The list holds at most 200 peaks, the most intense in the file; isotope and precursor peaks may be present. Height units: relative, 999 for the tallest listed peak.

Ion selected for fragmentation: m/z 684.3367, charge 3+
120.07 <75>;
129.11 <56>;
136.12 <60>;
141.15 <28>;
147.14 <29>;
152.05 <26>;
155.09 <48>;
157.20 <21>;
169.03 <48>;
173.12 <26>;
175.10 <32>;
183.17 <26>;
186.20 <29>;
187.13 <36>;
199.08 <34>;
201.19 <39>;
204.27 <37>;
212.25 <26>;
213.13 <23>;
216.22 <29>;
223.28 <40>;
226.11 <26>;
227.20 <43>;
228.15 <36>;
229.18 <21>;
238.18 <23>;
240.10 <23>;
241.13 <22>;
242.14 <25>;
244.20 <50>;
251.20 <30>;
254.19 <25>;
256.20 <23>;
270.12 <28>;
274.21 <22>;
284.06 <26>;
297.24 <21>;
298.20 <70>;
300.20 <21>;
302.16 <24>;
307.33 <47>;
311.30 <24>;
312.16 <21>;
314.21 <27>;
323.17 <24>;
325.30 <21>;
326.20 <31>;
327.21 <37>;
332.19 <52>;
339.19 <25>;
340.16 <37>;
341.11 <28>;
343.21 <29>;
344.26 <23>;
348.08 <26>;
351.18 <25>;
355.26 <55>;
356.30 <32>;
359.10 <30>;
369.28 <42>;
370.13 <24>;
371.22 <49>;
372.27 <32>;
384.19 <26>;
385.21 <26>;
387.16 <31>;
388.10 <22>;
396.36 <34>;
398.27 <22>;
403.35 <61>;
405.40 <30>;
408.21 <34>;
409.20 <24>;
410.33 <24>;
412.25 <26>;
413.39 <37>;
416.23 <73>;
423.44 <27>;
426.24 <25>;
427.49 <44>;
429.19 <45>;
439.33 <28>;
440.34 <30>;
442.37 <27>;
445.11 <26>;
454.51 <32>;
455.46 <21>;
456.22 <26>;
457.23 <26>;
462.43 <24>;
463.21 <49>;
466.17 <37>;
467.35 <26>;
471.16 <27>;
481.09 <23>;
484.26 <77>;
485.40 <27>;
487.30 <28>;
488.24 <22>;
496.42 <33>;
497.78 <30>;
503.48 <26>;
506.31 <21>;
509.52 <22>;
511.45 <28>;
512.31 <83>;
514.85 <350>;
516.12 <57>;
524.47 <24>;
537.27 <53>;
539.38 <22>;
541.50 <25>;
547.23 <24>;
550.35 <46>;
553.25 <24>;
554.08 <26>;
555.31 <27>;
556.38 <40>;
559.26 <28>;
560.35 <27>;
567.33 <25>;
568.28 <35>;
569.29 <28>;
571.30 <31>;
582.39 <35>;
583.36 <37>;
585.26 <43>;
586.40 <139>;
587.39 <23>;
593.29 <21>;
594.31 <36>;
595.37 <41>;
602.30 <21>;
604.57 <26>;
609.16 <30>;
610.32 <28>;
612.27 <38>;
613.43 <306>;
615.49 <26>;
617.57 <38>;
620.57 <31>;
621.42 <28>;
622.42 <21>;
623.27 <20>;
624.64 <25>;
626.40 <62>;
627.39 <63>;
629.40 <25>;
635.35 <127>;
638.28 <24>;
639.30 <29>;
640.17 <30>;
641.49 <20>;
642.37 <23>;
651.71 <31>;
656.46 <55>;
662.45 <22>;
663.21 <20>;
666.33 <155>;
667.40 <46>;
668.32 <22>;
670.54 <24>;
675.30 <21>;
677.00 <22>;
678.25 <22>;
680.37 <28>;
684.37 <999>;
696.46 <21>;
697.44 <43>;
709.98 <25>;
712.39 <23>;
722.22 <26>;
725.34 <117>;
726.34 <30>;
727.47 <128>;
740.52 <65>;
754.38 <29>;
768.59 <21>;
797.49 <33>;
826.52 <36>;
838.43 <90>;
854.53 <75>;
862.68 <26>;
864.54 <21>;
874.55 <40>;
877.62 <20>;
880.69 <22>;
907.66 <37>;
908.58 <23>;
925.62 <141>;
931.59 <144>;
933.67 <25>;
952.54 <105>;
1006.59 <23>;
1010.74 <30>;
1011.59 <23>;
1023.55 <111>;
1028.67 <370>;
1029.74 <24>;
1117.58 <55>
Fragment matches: 120.07 F immonium; 147.14 y1; 204.27 y2; 216.22 b2; 327.21 b3-NH3; 332.19 y4; 403.35 y5; 514.85 y11++; 550.35 y12++; 582.39 a5; 613.43 y7; 627.39 b6-H3PO4; 651.71 prec-H3PO4+++; 725.34 b6; 726.34 b6 iso1; 727.47 y8; 740.52 b7-H3PO4; 838.43 b7; 874.55 y9; 925.62 b9-H3PO4; 931.59 y10; 952.54 b8; 1023.55 b9; 1028.67 y11; 1029.74 y11 iso1
Putative peptide: KSQS(ph)VDINAPGFNPLAGAGK (confidence 85%); else KS(ph)QSVDINAPGFNPLAGAGK (confidence 15%)
Too few site-determining ions to place the modification firmly.
Chemical formula: C86H140N25O31P
Cleavages seen: 13 of 19
From protein: Oxidation resistance protein 1 (OXR1, Q8N573)
Protein positions: 13-32
Neutral mass: 2049.988 Da
Order not fixed by the main ion series: K1-S2, Q3-D6, P14-L15, G17-A18

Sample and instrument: This one is from Homo sapiens. Sample conditions: material: fresh frozen brain tissue; clinical group: glioblastoma multiforme. For these measurements the instrument was Orbitrap Fusion Lumos. The fragment scans are low resolution (about ±0.5 m/z).